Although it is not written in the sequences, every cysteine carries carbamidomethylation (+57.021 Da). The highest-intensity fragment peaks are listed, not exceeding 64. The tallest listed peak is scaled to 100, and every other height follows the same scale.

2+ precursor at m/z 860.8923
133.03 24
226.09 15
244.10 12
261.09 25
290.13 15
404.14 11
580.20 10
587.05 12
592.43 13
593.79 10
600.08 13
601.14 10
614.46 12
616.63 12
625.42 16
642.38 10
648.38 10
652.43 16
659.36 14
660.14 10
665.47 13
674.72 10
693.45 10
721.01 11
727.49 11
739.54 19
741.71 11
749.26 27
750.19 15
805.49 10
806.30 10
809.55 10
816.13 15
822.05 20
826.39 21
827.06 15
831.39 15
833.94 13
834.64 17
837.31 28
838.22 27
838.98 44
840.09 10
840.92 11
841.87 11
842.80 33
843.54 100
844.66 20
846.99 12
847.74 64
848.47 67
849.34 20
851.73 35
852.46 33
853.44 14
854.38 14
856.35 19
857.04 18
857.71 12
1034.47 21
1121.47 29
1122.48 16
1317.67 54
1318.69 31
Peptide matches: {"(carb)-SLCPVSWVSAWDDR": "very likely, 85%"}
Modified residues: carbamylation on the N-terminus | Bonds covered: 7 of 13 | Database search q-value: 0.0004 | Protein: Cytochrome c oxidase subunit 6B1 (Cox6b1, P56391) | Taxon: Mus musculus | Residues whose order the peaks leave open: S1-L2, P4-V5, S9-D12, D13-R14
Explained peaks: 290.13 y2 | 749.26 y6 | 848.47 y7 | 1034.47 y8 | 1121.47 y9 | 1317.67 y11 | 739.54 y12(2+) | 244.10 b2 | 404.14 b3 | 831.39 y7-17 | 226.09 b2-18 | 659.36 a6 or y11(2+) | 851.73 precursor-18(2+) | 750.19 y6+i | 849.34 y7+i | 1122.48 y9+i | 1318.69 y11+i

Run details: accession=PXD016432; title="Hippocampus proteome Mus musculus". The sample was sourced from Mus musculus. Proteolysis was carried out with trypsin. Precursors were fragmented using HCD; instrument: Orbitrap Fusion ETD. The fragment scans are low resolution (about ±0.5 m/z).